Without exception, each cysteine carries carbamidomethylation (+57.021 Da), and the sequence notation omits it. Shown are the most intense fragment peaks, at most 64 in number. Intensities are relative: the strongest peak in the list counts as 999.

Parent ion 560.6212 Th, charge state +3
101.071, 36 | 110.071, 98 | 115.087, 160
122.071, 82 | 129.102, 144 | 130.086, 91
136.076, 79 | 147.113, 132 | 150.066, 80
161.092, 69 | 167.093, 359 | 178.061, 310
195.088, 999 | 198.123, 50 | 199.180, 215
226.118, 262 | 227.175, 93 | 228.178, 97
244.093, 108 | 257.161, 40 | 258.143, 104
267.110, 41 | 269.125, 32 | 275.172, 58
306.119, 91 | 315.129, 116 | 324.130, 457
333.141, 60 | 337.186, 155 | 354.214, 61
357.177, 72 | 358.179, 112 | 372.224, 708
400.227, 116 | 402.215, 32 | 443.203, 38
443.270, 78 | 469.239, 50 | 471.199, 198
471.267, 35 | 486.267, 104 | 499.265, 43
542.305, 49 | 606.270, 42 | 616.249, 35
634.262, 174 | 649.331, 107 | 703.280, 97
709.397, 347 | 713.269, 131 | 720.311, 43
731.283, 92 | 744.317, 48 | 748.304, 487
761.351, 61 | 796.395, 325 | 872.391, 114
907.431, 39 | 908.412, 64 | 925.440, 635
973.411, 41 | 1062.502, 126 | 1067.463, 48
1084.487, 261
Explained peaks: 709.397 -> y6 | 129.102 -> y1-H2O | 147.113 -> y1 | 872.391 -> b7 | 110.071 -> immonium H | 130.086 -> y1-NH3 | 136.076 -> immonium Y | 499.265 -> y4 | 101.071 -> immonium Q
Hits:
1) KHYEDAQVPLTNHK (strong, 90%)
PTMs: none
Elemental formula: C74H114N22O23
Monoisotopic mass: 1678.8427 Da
Error: -0.6 ppm
Intensity explained: 11%
Precursor neutral mass: 1678.842 Da
Order not fixed by the main ion series: K1-Q7, P9-L10, T11-H13

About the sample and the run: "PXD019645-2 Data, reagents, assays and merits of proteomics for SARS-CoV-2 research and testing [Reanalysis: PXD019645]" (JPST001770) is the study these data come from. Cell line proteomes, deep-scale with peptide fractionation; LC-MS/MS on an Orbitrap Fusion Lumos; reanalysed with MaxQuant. The enzyme used for digestion was trypsin. What were the spectra measured on? Orbitrap Fusion Lumos.